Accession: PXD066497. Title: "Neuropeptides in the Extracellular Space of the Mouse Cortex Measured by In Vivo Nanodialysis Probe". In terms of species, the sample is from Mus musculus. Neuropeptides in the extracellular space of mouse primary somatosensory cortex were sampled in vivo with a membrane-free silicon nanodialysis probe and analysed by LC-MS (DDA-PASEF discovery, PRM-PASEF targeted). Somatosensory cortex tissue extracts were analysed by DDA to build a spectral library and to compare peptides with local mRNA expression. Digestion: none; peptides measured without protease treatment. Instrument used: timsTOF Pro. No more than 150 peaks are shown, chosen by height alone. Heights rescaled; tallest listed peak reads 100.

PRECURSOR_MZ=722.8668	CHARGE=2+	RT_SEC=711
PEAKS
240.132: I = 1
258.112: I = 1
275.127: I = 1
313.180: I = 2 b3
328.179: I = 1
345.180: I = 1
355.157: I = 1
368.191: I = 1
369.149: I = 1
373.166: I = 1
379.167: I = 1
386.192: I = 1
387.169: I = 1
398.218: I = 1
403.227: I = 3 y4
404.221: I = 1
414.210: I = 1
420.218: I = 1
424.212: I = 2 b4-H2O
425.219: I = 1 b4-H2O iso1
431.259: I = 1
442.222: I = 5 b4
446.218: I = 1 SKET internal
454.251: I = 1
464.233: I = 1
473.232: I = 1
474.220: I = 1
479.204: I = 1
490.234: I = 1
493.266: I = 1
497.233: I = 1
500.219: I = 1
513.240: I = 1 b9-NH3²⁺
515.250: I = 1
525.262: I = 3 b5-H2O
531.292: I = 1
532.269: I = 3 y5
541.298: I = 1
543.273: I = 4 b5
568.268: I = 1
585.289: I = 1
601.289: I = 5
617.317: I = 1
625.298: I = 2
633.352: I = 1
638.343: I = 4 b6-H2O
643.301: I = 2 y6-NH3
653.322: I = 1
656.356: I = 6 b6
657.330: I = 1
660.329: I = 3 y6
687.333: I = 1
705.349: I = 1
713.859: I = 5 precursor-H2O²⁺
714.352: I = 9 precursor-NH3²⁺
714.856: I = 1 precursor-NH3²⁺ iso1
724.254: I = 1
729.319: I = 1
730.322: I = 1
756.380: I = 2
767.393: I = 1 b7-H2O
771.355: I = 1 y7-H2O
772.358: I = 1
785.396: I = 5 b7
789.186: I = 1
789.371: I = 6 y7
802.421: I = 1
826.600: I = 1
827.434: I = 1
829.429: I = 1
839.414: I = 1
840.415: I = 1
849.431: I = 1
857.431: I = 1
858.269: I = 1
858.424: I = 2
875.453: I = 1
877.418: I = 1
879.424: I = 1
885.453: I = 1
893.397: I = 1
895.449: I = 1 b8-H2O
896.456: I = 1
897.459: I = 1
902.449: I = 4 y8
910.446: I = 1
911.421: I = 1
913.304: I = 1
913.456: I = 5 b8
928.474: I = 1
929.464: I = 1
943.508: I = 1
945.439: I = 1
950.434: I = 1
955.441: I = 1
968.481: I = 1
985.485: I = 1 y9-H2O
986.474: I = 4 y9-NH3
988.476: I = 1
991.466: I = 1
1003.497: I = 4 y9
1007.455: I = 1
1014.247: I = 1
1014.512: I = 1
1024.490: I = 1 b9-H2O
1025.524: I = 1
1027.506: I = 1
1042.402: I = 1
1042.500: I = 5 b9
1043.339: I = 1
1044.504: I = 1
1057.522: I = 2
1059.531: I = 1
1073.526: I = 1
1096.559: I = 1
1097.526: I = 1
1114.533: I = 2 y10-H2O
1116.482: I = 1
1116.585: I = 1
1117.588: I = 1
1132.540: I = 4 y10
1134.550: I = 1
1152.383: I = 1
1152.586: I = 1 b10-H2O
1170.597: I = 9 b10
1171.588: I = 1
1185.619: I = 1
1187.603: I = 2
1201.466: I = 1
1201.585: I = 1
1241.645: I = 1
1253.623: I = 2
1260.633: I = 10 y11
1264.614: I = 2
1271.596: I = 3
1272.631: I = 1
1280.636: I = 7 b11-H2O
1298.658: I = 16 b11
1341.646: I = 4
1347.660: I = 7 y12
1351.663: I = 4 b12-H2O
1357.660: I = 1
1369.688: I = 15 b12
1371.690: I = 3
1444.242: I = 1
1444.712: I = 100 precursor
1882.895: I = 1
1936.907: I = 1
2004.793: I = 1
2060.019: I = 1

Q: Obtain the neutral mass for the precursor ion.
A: Mass (neutral) 1443.719 Da, computed as (m/z − 1.00728) × 2.

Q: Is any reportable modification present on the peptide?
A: Nope.

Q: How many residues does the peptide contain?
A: A total of 13 residues.

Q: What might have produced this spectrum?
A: PSKETIEQEKQAG, 99%

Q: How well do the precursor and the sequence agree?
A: The theoretical m/z is 722.8675, which gives an error of -1.0 ppm.